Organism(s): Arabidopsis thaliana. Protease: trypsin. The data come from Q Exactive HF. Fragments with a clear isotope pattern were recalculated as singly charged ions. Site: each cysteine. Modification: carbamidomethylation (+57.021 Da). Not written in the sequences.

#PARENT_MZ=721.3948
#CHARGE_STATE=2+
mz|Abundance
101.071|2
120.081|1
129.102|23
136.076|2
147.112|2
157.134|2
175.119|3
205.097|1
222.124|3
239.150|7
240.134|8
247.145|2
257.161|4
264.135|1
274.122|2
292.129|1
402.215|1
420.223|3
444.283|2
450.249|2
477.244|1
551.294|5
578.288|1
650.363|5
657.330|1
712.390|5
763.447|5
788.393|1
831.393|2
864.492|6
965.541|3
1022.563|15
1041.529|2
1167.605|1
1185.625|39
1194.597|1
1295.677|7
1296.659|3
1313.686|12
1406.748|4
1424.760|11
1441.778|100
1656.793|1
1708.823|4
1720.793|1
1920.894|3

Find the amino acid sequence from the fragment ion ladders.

Precursor m/z = 721.3948, charge = 2+, neutral mass = 1440.775 Da.

y series, reading in from the C-terminus, initial value water plus a proton (19.018):
y1 175.119: +156.101 = R
y? 450.249: +275.130 = possibly F + Q, or K + M(+15.99) (order not shown)
y? 551.294: +101.045 = T
y? 650.363: +99.069 = V
y? 763.447: +113.084 = L/I
y? 864.492: +101.045 = T
y? 965.541: +101.049 = T
y? 1022.563: +57.022 = G
y? 1185.625: +163.062 = Y
y? 1313.686: +128.061 = Q
Subtracting the last y ion from MH+: 128.10 = K

b ladder from the N-terminus, baseline proton = 1.007:
b2 257.161: +256.154 = possibly K + Q (order not shown)
b3 420.223: +163.062 = Y
b4 477.244: +57.021 = G
b5 578.288: +101.044 = T

These steps get as far as KQYGTTLVT<gap 275.130>R, leaving the gaps open. L = Leu or Ile.

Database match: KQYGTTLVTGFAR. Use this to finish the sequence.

275.130 = GFA (calculated 275.127)
Whole peptide: calculated 1440.773 Da, measured 1440.775.

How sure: confident, 99%
Peak annotations:
- 101.071: Q immonium
- 120.081: F immonium
- 136.076: Y immonium
- 175.119: y1
- 205.097: int(GF)
- 239.150: b2-H2O
- 240.134: b2-NH3
- 257.161: b2
- 264.135: int(QY-CO)
- 292.129: int(QY)
- 402.215: b3-H2O
- 420.223: b3
- 450.249: y4
- 477.244: b4
- 551.294: y5
- 578.288: b5
- 650.363: y6
- 712.390: parent-H2O++
- 763.447: y7
- 864.492: y8
- 965.541: y9
- 1022.563: y10
- 1167.605: y11-H2O
- 1185.625: y11
- 1295.677: y12-H2O
- 1296.659: y12-NH3
- 1313.686: y12
- 1441.778: parent